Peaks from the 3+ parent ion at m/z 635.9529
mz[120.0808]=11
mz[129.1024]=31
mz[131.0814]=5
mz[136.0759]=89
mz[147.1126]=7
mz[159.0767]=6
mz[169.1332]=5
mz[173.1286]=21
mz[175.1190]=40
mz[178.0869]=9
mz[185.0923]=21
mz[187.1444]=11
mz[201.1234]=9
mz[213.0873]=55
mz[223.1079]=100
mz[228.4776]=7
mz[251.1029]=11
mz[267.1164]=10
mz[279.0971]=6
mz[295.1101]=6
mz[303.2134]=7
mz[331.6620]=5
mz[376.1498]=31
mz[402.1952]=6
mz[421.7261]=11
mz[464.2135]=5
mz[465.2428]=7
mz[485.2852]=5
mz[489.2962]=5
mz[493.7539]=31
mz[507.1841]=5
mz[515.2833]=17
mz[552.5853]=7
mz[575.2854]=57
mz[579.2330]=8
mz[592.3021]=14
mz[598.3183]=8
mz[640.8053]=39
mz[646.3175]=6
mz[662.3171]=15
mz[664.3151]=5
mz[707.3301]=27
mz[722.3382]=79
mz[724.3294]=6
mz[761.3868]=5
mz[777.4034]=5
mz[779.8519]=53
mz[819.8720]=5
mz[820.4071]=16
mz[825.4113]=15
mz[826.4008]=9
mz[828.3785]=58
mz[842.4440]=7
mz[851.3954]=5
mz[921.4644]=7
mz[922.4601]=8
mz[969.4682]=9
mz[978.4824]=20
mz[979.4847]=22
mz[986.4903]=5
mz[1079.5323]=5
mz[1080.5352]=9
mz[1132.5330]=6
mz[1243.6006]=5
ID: SYPDYMYGSPGELRDR, very high
Molecular formula: C83H120N22O28S | Precursor mass error: +0.3 ppm | Bond coverage: 9 of 15 | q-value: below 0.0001 | Protein: Homeobox protein Hox-C9 (HOXC9, P31274) | Neutral mass: 1904.837 Da | Residues the ladder does not order: S1-Y2, P10-D15
Interpreted peaks: y1 (175.1190) | y7 (842.4440) | y7^2+ (421.7261) | y8^2+ (465.2428) | y9 (986.4903) | y9^2+ (493.7539) | y10^2+ (575.2854) | y11^2+ (640.8053) | y12^2+ (722.3382) | y13^2+ (779.8519) | y14^2+ (828.3785) | y14^3+ (552.5853) | b2 (251.1029) | y9-NH3 (969.4682) | y10-NH3 (1132.5330) | y14-NH3^2+ (819.8720) | a2 (223.1079) | int(SP) (185.0923) | int(PD) (213.0873) | int(YM-CO) (267.1164) | int(DY) (279.0971) | int(YM) (295.1101) | int(YPD) (376.1498) | Y immonium (136.0759)
Likely co-fragmented peptide: KGTDIM(+15.99)YTGTLDCWRK, charge 3, m/z 635.31; its peaks: y1 (147.1126) | y2 (303.2134) | b4 (402.1952) | y3 (489.2962) | b5 (515.2833) | y4 (592.3021) | b6 (662.3171) | y5 (707.3301) | y6 (820.4071) | y7 (921.4644) | y8 (978.4824) | y9 (1079.5323)

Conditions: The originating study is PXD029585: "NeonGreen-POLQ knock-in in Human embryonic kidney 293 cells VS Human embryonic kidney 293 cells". Taxon: Homo sapiens. Sample details: strain: HEK-293T; material: nuclear extract; extract: mNeonGreen-Trap immunoprecipitation. Cleaved with trypsin. The instrument in this experiment was Orbitrap Exploris 480; ions were fragmented by HCD.